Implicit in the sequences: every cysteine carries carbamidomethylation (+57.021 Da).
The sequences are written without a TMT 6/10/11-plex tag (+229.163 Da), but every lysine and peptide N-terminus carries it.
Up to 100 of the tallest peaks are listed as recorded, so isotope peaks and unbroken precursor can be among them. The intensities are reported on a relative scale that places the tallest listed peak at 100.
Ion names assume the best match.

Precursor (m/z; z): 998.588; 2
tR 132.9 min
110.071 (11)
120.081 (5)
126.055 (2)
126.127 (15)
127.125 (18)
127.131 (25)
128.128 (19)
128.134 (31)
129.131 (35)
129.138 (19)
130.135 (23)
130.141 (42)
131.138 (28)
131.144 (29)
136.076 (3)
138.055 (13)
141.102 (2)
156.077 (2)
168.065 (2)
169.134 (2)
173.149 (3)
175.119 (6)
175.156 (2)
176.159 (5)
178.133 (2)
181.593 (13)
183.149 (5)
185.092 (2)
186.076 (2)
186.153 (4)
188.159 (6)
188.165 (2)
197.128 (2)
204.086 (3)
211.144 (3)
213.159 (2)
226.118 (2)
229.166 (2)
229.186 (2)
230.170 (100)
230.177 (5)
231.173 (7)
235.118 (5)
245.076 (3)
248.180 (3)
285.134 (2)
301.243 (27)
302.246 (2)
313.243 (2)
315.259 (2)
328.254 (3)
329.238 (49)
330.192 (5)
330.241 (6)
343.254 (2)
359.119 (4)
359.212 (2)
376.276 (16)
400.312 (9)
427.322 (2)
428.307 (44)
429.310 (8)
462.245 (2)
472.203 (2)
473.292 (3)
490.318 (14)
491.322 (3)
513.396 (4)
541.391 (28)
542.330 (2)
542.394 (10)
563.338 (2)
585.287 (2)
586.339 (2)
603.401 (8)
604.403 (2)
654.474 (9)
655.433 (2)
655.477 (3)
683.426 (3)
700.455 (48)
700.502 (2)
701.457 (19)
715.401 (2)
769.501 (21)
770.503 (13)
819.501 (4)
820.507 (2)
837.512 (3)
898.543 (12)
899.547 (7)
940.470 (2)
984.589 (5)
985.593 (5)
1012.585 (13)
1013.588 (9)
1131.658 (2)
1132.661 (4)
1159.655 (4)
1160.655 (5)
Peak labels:
y1 +K: 376.276
y2 +N: 490.318
y3 +L: 603.401
y4 +P: 700.455
y5 +H: 837.512
y6 +F: 984.589
b1 +V: 329.238
b2 +V: 428.307
b3 +L: 541.391
b4 +L: 654.474
b5 +D: 769.501
b6 +E: 898.543
b7 +N: 1012.585
b8 +F: 1159.655
y2-NH3: 473.292
y4-NH3: 683.426
a1: 301.243
a2: 400.312
a3: 513.396
a8: 1131.658
int PL-CO: 183.149
int PL: 211.144
int VL: 213.159
int HP: 235.118
int DE: 245.076
int FH: 285.134
int DEN: 359.119
int HPLN: 462.245
int LDEN: 472.203
H immonium: 110.071
F immonium: 120.081
tag ion: 230.170
reporter: 126.127
reporter: 127.125
reporter: 127.131
reporter: 128.128
reporter: 128.134
reporter: 129.131
reporter: 129.138
reporter: 130.135
reporter: 130.141
reporter: 131.138
reporter: 131.144
tag ion+i: 231.173
a1+i: 302.246
b1+i: 330.241
b2+i: 429.310
y2+i: 491.322
b3+i: 542.394
y3+i: 604.403
b4+i: 655.477
y4+i: 701.457
b5+i: 770.503
b6+i: 899.547
y6+i: 985.593
b7+i: 1013.588
b8+i: 1160.655
Candidate: VVLLDENFHPLNK
Reliability: secure
Molecular formula: C87[13C]8H152N20[15N]2O24; Share of listed intensity explained: 86%; Cleavages seen: 12 of 12; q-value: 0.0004; Precursor neutral mass: 1995.161 Da

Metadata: Source organism: Sus scrofa domesticus. Experimental condition: material: lung tissue; tmt mix: control and hydrogen sulfide inhalation lung samples; fraction: fraction 4. The proteins underwent trypsin digestion. How were the spectra acquired? On Orbitrap Fusion Lumos, using HCD.